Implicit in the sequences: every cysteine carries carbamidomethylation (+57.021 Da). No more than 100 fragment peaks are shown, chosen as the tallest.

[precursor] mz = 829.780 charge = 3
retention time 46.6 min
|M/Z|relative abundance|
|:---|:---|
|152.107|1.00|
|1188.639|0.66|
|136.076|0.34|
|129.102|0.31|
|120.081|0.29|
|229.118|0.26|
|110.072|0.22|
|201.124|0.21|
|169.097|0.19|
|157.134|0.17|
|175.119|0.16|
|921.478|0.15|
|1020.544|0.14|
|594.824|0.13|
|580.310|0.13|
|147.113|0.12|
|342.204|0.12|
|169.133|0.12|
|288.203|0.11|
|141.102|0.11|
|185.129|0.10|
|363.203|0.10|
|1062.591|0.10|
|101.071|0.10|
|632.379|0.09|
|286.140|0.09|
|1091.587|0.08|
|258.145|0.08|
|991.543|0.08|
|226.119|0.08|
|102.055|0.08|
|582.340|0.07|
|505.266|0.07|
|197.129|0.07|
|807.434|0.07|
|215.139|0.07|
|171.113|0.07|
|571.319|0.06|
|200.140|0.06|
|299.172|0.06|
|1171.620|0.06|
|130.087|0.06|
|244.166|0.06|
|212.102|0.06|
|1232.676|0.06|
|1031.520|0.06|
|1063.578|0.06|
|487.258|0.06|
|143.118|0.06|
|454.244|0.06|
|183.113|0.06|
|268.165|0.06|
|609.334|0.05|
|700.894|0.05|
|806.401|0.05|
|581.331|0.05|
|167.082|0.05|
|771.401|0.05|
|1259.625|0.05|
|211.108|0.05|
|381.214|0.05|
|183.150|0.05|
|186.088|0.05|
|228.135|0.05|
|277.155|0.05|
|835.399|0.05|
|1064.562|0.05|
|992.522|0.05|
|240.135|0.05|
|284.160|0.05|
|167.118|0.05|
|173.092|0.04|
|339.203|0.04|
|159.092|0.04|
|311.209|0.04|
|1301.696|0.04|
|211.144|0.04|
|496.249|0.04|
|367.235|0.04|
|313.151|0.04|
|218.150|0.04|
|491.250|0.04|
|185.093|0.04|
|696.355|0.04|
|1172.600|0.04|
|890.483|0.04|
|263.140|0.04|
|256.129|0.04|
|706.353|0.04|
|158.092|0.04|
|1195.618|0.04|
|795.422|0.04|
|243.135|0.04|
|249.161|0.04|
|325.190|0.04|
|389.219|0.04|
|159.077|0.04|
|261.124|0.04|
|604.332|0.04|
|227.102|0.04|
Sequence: EVIYVDSPSK[Crotonyl]LPAVNNIYELR (secure, 99%)
Mods: crotonylation on K10
Formula: C114H179N27O35
Theoretical neutral mass: 2486.3057 Da
Matched intensity: 36%
Cleavages seen: 13 of 20
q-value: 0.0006
Protein match: Elongation factor 4 (lepA, P60787)
Protein positions: 380-400
Organism: Escherichia coli
Measured neutral mass: 2486.318 Da
Fragment matches: 102.055 (a_1); 136.076 (imm Y); 158.092 (y_1-NH3); 175.119 (y_1); 201.124 (a_2); 211.108 (b_2-H2O); 229.118 (b_2); 268.165 (int. PAV); 288.203 (y_2); 342.204 (b_3); 363.203 (int. PSK[Crotonyl]-H2O); 381.214 (int. PSK[Crotonyl]); 487.258 (b_4-H2O); 491.250 (int. IYVD); 496.249 (int. PAVNN); 505.266 (b_4); 580.310 (y_4); 594.824 (y_10++); 604.332 (b_5); 609.334 (int. PAVNNI); 806.401 (b_7); 807.434 (y_6); 921.478 (y_7); 1020.544 (y_8); 1064.562 (y_18-H2O++); 1091.587 (y_9); 1171.620 (y_10-NH3); 1188.639 (y_10)

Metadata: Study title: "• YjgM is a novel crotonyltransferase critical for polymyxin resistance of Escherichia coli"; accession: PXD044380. The sample was sourced from Escherichia coli. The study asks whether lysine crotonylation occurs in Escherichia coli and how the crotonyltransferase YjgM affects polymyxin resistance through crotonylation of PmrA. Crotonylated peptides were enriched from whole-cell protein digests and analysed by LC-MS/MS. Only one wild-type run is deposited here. Sample conditions: material: whole-cell protein; genotype: wild type; extract: crotonyl-lysine peptide enrichment. Cleaved with trypsin. MS instrument: Q Exactive | fragmentation: HCD.